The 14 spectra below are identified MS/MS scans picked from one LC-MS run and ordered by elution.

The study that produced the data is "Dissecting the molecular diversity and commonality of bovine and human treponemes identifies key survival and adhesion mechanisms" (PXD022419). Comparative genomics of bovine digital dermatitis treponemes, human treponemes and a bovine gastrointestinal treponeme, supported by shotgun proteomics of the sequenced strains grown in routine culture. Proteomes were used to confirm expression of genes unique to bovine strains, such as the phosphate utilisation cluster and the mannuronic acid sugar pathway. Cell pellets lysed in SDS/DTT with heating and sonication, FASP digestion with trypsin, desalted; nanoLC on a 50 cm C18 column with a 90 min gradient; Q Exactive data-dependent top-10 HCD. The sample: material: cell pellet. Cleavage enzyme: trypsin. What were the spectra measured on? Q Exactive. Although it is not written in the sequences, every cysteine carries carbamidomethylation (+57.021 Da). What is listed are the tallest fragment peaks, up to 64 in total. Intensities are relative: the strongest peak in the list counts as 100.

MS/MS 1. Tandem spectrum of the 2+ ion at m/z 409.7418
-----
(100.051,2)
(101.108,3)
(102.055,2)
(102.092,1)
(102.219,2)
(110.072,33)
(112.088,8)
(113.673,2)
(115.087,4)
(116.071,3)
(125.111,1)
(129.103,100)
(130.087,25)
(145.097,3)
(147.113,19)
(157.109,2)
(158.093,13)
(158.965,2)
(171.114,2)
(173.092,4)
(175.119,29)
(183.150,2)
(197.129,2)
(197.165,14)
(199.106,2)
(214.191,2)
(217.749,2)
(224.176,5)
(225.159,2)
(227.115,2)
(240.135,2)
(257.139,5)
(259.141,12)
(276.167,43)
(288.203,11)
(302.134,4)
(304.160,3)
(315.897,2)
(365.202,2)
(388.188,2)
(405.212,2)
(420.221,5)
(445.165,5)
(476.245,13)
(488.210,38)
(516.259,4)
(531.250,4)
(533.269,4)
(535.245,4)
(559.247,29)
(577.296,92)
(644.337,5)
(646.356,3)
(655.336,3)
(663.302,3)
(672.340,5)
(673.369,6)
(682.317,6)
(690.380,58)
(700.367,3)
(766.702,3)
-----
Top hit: KLTAETR
Confidence in the match: 99%
Monoisotopic mass: 817.4658 Da
Bonds covered: 6 of 6
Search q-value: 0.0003
Measured neutral mass: 817.469 Da
Matched peaks: 101.108: a1, 102.055: E immonium, 112.088: R-NH3 immonium, 145.097: int. TA-CO, 157.109: y1-H2O, 158.093: y1-NH3, 173.092: int. TA, 175.119: y1, 214.191: a2, 224.176: b2-H2O, 225.159: b2-NH3, 259.141: y2-NH3, 276.167: y2, 302.134: int. TAE, 388.188: y3-NH3, 405.212: y3, 476.245: y4, 577.296: y5, 690.380: y6

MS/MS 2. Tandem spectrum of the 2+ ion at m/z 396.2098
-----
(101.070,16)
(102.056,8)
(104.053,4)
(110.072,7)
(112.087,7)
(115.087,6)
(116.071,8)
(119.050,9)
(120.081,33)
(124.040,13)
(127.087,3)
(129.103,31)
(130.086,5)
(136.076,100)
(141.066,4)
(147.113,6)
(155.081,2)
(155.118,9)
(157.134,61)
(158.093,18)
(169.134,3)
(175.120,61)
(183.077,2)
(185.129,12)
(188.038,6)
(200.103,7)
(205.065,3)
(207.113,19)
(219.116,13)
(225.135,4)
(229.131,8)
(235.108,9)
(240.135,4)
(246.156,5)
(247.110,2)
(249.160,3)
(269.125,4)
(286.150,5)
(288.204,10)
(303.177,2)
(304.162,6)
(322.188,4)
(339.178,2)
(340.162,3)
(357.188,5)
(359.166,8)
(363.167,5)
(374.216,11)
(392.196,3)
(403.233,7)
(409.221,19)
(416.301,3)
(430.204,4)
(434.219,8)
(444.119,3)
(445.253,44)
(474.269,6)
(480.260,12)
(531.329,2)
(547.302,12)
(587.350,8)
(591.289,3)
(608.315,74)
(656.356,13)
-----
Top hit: GM[Oxidation]LAVER
Confidence in the match: 90%
Monoisotopic mass: 790.4007 Da
Bonds covered: 5 of 6
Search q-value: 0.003
Measured neutral mass: 790.405 Da
Matched peaks: 102.056: E immonium, 104.053: M immonium, 112.087: R-NH3 immonium, 141.066: b2-CH4SO, 158.093: y1-NH3, 175.120: y1, 205.065: b2, 286.150: y2-H2O, 304.162: y2, 403.233: y3, 474.269: y4, 587.350: y5

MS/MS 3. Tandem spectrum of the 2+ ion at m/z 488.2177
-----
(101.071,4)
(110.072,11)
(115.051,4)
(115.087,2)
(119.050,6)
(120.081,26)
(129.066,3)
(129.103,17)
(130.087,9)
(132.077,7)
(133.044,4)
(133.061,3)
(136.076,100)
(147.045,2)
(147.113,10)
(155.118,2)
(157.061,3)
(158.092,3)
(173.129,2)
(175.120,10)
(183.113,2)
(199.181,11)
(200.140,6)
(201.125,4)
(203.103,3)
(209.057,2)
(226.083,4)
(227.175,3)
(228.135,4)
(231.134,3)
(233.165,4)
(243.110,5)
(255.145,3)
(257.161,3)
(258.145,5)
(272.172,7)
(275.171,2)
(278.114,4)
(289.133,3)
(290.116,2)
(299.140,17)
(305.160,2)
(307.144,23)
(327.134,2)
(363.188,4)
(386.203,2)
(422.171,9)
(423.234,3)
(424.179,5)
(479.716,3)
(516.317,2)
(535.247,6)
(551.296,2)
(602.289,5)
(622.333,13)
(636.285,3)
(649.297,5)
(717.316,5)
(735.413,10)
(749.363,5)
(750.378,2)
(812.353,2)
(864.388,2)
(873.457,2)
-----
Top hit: YYNIDCK
Confidence in the match: 99%
Monoisotopic mass: 974.4168 Da
Bonds covered: 6 of 6
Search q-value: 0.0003
Measured neutral mass: 974.421 Da
Matched peaks: 129.103: y1-H2O, 130.087: y1-NH3, 133.044: C(cam) immonium, 136.076: Y immonium, 147.113: y1, 200.140: int. NI-CO, 228.135: int. NI, 278.114: int. YN, 289.133: y2-H2O, 290.116: y2-NH3, 299.140: a2, 307.144: y2, 327.134: b2, 422.171: y3, 535.247: y4, 649.297: y5, 812.353: y6

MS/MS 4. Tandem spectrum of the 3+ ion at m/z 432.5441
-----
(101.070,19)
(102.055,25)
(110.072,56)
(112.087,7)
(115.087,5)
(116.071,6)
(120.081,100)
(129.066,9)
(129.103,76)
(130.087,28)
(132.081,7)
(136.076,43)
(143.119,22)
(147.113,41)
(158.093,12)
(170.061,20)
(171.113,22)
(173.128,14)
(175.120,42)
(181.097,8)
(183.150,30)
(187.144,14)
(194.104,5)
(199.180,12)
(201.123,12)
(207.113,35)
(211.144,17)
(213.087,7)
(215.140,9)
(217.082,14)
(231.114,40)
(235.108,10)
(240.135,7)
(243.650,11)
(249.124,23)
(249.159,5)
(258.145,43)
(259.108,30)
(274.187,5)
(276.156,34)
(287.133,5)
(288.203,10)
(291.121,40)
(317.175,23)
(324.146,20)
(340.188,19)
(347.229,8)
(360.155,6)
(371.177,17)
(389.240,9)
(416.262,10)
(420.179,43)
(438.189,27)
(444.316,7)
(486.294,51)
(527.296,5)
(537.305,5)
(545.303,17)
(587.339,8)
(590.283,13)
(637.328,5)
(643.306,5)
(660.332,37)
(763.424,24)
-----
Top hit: HWNPTDEQIR
Confidence in the match: 99%
Monoisotopic mass: 1294.6054 Da
Bonds covered: 7 of 9
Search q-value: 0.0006
Measured neutral mass: 1294.610 Da
Matched peaks: 101.070: Q immonium, 102.055: E immonium, 110.072: H immonium, 112.087: R-NH3 immonium, 158.093: y1-NH3, 175.120: y1, 288.203: y2, 324.146: b2, 416.262: y3, 420.179: b3-H2O, 438.189: b3, 527.296: y4-H2O, 545.303: y4, 643.306: y5-NH3, 660.332: y5

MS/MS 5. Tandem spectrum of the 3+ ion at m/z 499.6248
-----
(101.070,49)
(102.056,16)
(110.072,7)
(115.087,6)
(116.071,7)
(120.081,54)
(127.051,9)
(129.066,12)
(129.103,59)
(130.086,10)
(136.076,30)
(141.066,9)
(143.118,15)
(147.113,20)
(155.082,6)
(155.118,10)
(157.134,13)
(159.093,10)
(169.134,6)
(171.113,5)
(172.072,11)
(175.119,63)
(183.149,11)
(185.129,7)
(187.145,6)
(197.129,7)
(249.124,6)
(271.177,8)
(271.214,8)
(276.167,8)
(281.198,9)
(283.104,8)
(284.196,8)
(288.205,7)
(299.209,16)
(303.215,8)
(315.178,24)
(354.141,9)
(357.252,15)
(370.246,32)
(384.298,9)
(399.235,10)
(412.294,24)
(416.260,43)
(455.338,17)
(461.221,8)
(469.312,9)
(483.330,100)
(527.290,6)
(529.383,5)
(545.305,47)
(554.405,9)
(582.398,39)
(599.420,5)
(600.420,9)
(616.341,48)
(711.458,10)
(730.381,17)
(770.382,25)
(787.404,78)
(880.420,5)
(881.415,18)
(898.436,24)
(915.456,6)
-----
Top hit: KGIIAVQGNAEQLR
Confidence in the match: 99%
Monoisotopic mass: 1495.8471 Da
Bonds covered: 11 of 13
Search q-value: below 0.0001
Measured neutral mass: 1495.853 Da
Matched peaks: 101.070: Q immonium, 102.056: E immonium, 143.118: int. GI-CO, 157.134: int. IA-CO, 171.113: int. GI, 172.072: int. GN, 175.119: y1, 185.129: int. IA, 271.177: y2-NH3, 271.214: a3, 281.198: b3-H2O, 284.196: int. GII, 288.205: y2, 299.209: b3, 384.298: a4, 399.235: y3-NH3, 412.294: b4, 416.260: y3, 455.338: a5, 483.330: b5, 527.290: y4-H2O, 545.305: y4, 554.405: a6, 582.398: b6, 616.341: y5, 730.381: y6, 770.382: y7-NH3, 787.404: y7, 898.436: y8-NH3, 915.456: y8

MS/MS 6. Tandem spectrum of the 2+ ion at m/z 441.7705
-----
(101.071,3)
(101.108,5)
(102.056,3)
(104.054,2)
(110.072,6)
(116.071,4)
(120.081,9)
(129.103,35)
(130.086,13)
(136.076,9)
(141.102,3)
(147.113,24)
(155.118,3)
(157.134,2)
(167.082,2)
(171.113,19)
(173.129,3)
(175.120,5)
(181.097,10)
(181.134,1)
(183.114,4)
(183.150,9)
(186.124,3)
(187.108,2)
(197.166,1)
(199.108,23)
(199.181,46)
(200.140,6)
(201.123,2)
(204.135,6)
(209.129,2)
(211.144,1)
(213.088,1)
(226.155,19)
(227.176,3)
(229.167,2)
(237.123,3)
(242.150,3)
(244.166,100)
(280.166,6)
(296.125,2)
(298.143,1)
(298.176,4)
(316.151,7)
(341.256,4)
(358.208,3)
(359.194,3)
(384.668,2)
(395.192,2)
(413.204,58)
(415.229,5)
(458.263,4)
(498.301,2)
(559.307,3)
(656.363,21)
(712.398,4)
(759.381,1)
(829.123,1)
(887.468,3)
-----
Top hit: LIPTVDPK
Confidence in the match: 99%
Monoisotopic mass: 881.5222 Da
Bonds covered: 6 of 7
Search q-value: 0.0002
Measured neutral mass: 881.526 Da
Matched peaks: 101.108: K immonium, 129.103: y1-H2O, 130.086: y1-NH3, 147.113: y1, 171.113: int. PT-CO, 173.129: int. TV-CO, 181.097: int. PT-H2O, 183.114: int. TV-H2O, 183.150: int. IP-CO, 199.108: int. PT, 199.181: a2, 201.123: int. TV, 211.144: int. IP, 213.088: int. DP, 226.155: y2-H2O, 227.176: b2, 244.166: y2, 280.166: int. PTV-H2O, 298.143: int. TVD-H2O, 298.176: int. PTV, 316.151: int. TVD, 359.194: y3, 413.204: int. PTVD, 458.263: y4, 559.307: y5, 656.363: y6

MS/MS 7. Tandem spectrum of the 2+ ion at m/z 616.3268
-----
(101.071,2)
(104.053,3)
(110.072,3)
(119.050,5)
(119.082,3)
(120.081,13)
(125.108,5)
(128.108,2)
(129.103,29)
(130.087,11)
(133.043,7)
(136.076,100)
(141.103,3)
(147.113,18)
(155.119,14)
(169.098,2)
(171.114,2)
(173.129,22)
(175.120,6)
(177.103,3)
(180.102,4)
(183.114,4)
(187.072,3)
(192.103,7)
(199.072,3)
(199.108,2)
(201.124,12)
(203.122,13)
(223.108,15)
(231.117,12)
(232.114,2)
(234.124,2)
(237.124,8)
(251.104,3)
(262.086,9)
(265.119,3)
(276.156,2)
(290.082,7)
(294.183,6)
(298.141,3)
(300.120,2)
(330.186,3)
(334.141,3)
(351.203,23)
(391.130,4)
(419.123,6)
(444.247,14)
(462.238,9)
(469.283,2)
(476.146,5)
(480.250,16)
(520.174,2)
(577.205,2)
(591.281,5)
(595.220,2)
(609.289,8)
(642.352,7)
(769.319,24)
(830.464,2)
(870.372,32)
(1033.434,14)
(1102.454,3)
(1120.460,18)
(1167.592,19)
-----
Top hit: VMVLM[Oxidation]PTPAEK
Confidence in the match: 90%
Monoisotopic mass: 1230.6352 Da
Bonds covered: 6 of 10
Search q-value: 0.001
Measured neutral mass: 1230.639 Da
Matched peaks: 104.053: M immonium, 129.103: y1-H2O, 130.087: y1-NH3, 147.113: y1, 203.122: a2, 231.117: b2, 276.156: y2, 330.186: b3, 444.247: y4, 642.352: y6

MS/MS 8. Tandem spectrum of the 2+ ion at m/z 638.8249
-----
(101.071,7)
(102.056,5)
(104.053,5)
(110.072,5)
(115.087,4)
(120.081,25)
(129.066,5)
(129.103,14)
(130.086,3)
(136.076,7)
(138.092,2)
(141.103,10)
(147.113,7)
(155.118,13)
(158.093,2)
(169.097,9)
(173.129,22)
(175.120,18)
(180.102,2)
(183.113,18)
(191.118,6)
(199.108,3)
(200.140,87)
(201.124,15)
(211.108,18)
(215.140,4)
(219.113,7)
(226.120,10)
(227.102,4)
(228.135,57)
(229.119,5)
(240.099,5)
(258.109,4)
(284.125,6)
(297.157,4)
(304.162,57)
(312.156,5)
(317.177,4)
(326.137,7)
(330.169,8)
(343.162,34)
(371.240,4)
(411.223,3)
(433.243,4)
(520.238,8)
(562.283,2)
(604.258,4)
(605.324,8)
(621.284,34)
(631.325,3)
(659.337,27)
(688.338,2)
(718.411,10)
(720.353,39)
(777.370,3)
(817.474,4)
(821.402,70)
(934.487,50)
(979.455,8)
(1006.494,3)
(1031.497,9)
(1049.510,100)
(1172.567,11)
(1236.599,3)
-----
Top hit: NLDLTVTTDER
Confidence in the match: 99%
Monoisotopic mass: 1275.6307 Da
Bonds covered: 8 of 10
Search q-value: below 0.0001
Measured neutral mass: 1275.635 Da
Matched peaks: 102.056: E immonium, 158.093: y1-NH3, 175.120: y1, 200.140: a2, 211.108: b2-NH3, 215.140: int. LT, 228.135: b2, 229.119: int. LD, 304.162: y2, 326.137: b3-NH3, 343.162: b3, 520.238: y4, 604.258: y5-NH3, 621.284: y5, 720.353: y6, 821.402: y7, 934.487: y8, 1031.497: y9-H2O, 1049.510: y9
Probable second peptide in the scan: SLEQVISAQTAK, 2+, precursor 637.85. Ions: 147.113: y1, 201.124: b2, 330.169: b3, 605.324: y6, 718.411: y7, 817.474: y8

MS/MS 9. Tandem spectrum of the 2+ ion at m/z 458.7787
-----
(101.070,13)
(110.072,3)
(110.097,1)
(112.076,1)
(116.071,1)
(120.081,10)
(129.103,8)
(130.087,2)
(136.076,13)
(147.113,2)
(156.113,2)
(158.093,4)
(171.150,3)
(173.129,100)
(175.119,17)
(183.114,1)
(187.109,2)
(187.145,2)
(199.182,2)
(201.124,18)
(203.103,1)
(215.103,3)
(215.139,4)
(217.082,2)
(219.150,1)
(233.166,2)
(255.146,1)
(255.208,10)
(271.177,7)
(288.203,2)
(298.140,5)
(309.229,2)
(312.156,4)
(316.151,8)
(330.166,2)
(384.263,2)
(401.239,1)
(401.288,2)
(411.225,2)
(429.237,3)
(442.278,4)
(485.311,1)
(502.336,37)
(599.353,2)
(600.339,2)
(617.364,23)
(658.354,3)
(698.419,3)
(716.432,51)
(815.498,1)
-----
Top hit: TVVDTLIR
Confidence in the match: 99%
Monoisotopic mass: 915.5389 Da
Bonds covered: 7 of 7
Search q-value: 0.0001
Measured neutral mass: 915.543 Da
Matched peaks: 158.093: y1-NH3, 173.129: a2, 175.119: y1, 183.114: b2-H2O, 187.109: int. VD-CO, 187.145: int. TL-CO, 201.124: b2, 215.103: int. VD, 215.139: int. TL, 217.082: int. DT, 271.177: y2-NH3, 288.203: y2, 298.140: int. VDT-H2O, 312.156: int. DTL-H2O, 316.151: int. VDT, 330.166: int. DTL, 384.263: y3-NH3, 401.288: y3, 429.237: int. VDTL, 485.311: y4-NH3, 502.336: y4, 599.353: y5-H2O, 600.339: y5-NH3, 617.364: y5, 698.419: y6-H2O, 716.432: y6, 815.498: y7

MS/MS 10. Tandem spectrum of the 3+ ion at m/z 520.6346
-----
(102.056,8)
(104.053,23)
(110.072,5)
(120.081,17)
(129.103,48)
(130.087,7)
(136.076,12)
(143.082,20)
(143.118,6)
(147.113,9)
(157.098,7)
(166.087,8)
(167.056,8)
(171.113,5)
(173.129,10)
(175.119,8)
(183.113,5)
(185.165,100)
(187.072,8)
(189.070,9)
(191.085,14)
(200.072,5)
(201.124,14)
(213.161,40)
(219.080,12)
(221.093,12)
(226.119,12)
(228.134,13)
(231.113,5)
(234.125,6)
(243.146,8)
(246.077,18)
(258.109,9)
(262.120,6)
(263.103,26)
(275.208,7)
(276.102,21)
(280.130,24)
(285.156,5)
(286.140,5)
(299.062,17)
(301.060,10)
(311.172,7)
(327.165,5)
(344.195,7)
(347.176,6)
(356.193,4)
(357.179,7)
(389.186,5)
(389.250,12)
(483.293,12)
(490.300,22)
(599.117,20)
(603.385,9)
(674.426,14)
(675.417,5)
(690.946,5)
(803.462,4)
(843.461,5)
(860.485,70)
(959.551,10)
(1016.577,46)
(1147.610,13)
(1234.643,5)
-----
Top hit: IVLSMGVGEALTNKK
Confidence in the match: 99%
Monoisotopic mass: 1558.8753 Da
Bonds covered: 13 of 14
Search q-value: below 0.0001
Measured neutral mass: 1558.882 Da
Matched peaks: 102.056: E immonium, 104.053: M immonium, 129.103: y1-H2O, 130.087: y1-NH3, 147.113: y1, 157.098: int. GV, 173.129: int. LS-CO, 183.113: int. LS-H2O, 185.165: a2, 187.072: int. GE, 189.070: int. MG, 191.085: int. SM-CO, 201.124: int. LS, 213.161: b2, 219.080: int. SM, 243.146: int. NK, 258.109: int. GEA, 275.208: y2, 276.102: int. SMG, 286.140: int. VGE, 344.195: int. TNK, 357.179: int. VGEA, 389.186: int. LSMG, 389.250: y3, 490.300: y4, 603.385: y5, 674.426: y6, 803.462: y7, 843.461: y8-NH3, 860.485: y8, 959.551: y9, 1016.577: y10, 1147.610: y11, 1234.643: y12

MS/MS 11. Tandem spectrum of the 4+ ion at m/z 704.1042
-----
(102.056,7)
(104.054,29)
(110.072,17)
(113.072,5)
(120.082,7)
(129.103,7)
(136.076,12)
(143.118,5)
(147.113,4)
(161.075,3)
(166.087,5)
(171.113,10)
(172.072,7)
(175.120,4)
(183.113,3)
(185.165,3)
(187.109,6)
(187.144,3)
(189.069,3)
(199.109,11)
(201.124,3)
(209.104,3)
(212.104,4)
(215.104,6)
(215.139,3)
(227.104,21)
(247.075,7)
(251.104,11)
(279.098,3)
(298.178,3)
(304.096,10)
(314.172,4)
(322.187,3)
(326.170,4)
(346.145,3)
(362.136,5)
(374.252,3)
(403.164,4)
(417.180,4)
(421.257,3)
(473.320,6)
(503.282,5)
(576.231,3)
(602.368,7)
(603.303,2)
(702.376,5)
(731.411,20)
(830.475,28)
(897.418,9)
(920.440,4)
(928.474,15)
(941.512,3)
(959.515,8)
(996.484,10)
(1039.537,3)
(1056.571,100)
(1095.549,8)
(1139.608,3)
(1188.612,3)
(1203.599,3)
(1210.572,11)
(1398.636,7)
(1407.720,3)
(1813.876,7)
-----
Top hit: LGMDVVLAHPEGYEVM[Oxidation]PEVEEVARK
Confidence in the match: 85%
Monoisotopic mass: 2812.3776 Da
Bonds covered: 11 of 24
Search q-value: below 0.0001
Measured neutral mass: 2812.388 Da
Matched peaks: 102.056: E immonium, 104.054: M immonium, 110.072: H immonium, 129.103: y1-H2O, 136.076: Y immonium, 143.118: a2, 147.113: y1, 161.075: int. GM-CO, 171.113: b2, 187.109: int. DV-CO, 189.069: int. GM, 199.109: int. PE-CO, 209.104: int. AH, 215.104: int. DV, 227.104: int. PE, 247.075: int. MD, 304.096: int. GMD, 314.172: int. DVV, 322.187: int. LAH, 326.170: int. PEV, 346.145: int. MDV, 374.252: y3, 403.164: int. GMDV, 417.180: b4, 421.257: int. VLAH, 473.320: y4, 576.231: int. PEGYE, 602.368: y5, 731.411: y6, 830.475: y7, 941.512: y8-H2O, 959.515: y8, 1039.537: y9-NH3, 1056.571: y9, 1139.608: y10-CH4SO, 1203.599: y10

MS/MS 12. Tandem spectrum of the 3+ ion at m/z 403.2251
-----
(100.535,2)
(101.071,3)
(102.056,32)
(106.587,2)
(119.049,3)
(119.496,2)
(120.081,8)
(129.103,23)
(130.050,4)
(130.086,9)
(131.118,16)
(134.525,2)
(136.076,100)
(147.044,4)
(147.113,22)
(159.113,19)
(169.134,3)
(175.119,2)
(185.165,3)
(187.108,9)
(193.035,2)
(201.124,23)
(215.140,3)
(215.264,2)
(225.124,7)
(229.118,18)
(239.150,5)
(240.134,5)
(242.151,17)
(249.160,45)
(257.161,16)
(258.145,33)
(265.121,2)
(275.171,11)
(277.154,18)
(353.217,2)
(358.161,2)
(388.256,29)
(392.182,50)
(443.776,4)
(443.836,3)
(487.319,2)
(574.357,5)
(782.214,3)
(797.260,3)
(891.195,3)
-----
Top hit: YLDLESVLQK
Confidence in the match: 99%
Monoisotopic mass: 1206.6496 Da
Bonds covered: 7 of 9
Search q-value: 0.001
Measured neutral mass: 1206.653 Da
Matched peaks: 101.071: Q immonium, 102.056: E immonium, 129.103: y1-H2O, 130.086: y1-NH3, 136.076: Y immonium, 147.113: y1, 159.113: int. SV-CO, 187.108: int. SV, 201.124: int. LD-CO, 229.118: int. LD, 242.151: int. LQ, 249.160: a2, 257.161: y2-H2O, 258.145: y2-NH3, 275.171: y2, 277.154: b2, 358.161: int. DLE, 388.256: y3, 392.182: b3, 487.319: y4, 574.357: y5

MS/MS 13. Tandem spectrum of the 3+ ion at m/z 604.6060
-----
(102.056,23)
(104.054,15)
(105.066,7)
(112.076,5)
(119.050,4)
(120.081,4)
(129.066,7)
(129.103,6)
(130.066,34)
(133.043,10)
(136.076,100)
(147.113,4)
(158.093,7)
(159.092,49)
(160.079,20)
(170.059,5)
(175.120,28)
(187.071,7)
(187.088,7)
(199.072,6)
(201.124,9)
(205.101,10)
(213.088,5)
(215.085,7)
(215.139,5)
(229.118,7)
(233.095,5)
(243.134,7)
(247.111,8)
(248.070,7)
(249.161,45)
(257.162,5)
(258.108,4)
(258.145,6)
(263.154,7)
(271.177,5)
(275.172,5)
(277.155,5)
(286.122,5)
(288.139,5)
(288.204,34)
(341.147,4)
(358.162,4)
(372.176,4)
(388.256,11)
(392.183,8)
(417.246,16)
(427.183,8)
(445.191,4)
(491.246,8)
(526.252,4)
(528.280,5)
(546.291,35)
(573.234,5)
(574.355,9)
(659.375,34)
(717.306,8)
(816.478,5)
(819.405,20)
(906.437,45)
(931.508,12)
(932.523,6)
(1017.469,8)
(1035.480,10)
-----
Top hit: MTAGETWESCLEEIR
Confidence in the match: 99%
Monoisotopic mass: 1810.7866 Da
Bonds covered: 9 of 14
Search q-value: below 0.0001
Measured neutral mass: 1810.796 Da
Matched peaks: 102.056: E immonium, 104.054: M immonium, 129.066: int. AG, 133.043: C(cam) immonium, 158.093: y1-NH3, 159.092: W immonium, 175.120: y1, 187.071: int. GE, 205.101: a2, 215.085: b2-H2O, 215.139: int. LE-CO, 233.095: b2, 243.134: int. LE, 248.070: int. SC, 258.108: int. AGE, 271.177: y2-NH3, 286.122: b3-H2O, 288.204: y2, 372.176: int. LEE, 417.246: y3, 528.280: y4-H2O, 546.291: y4, 573.234: b6-H2O, 659.375: y5, 819.405: y6, 906.437: y7, 1017.469: y8-H2O, 1035.480: y8
Probable second peptide in the scan: YLDLESVLQK, 2+, precursor 604.33. Ions: 147.113: y1, 275.172: y2, 277.155: b2, 388.256: y3, 392.183: b3, 574.355: y5, 931.508: y8

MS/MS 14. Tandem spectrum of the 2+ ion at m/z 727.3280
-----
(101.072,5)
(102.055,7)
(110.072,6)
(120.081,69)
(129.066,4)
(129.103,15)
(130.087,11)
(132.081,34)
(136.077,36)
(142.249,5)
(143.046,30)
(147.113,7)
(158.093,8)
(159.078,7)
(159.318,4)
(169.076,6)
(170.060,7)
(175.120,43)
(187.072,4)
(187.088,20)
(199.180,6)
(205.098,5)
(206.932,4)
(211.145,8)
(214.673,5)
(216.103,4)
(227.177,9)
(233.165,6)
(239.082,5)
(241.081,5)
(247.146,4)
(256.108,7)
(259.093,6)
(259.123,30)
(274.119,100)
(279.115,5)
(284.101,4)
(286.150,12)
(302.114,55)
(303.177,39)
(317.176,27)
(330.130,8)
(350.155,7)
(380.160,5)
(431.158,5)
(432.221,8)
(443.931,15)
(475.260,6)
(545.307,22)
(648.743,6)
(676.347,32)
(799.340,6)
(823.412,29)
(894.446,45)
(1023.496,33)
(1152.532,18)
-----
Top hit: DWEEAFMLEQR
Confidence in the match: 99%
Monoisotopic mass: 1452.6344 Da
Bonds covered: 9 of 10
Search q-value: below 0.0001
Measured neutral mass: 1452.641 Da
Matched peaks: 101.072: Q immonium, 102.055: E immonium, 120.081: F immonium, 158.093: y1-NH3, 175.120: y1, 241.081: int. EE-H2O, 259.093: int. EE, 274.119: a2, 279.115: int. FM, 284.101: b2-H2O, 286.150: y2-NH3, 302.114: b2, 303.177: y2, 330.130: int. EEA, 350.155: int. AFM, 431.158: b3, 432.221: y3, 545.307: y4, 676.347: y5, 823.412: y6, 894.446: y7, 1023.496: y8, 1152.532: y9